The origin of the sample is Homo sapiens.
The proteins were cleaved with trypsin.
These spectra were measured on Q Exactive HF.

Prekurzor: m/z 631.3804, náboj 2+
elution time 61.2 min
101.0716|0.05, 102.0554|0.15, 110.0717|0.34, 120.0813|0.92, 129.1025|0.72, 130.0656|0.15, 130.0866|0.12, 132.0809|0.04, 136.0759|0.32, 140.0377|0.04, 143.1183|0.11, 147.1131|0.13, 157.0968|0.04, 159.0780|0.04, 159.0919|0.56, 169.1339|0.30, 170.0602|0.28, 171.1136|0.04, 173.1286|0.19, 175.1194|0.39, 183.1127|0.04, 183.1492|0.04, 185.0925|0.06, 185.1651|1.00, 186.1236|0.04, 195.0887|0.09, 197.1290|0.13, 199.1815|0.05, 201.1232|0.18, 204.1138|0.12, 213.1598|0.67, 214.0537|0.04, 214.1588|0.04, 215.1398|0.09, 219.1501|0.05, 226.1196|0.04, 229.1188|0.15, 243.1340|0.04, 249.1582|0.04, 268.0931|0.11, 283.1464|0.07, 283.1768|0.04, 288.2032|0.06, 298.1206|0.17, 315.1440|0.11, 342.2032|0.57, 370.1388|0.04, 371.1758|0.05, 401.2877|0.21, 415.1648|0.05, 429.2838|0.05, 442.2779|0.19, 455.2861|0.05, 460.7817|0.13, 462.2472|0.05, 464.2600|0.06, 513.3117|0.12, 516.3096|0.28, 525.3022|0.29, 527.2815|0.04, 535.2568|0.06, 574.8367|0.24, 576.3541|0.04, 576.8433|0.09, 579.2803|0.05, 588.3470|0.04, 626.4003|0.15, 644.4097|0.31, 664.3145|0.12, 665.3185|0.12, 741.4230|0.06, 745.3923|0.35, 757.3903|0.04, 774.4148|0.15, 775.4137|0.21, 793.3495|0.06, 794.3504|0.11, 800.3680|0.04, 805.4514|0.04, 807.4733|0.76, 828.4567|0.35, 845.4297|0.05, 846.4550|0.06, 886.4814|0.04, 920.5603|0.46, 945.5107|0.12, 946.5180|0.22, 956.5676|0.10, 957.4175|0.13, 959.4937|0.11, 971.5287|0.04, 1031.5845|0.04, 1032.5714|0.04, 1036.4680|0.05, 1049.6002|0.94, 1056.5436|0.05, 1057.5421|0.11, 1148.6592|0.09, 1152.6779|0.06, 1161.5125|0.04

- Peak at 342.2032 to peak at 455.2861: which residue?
  gap=113.0829; residue=leucine or isoleucine (L/I); residue mass=113.0841

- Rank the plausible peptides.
  IVQ[Deamidated]IYKDLLR (confident)

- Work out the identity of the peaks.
  a2 185.1651
y8 1049.6002
y6 807.4733
b2 213.1598
b3 342.2032
y7 920.5603
y1 175.1194
immonium Y 136.0759
y5 644.4097
y8++ 525.3022
y4 516.3096
y9++ 574.8367
y3 401.2877
internal VQ[Deamidated]-CO 201.1232
internal VQ[Deamidated] 229.1188
y5-H2O 626.4003
y7++ 460.7817
y9 1148.6592
internal Q[Deamidated]I-CO 215.1398
y2 288.2032
b4 455.2861
y8-H2O 1031.5845
internal Q[Deamidated]I 243.1340
y8-NH3 1032.5714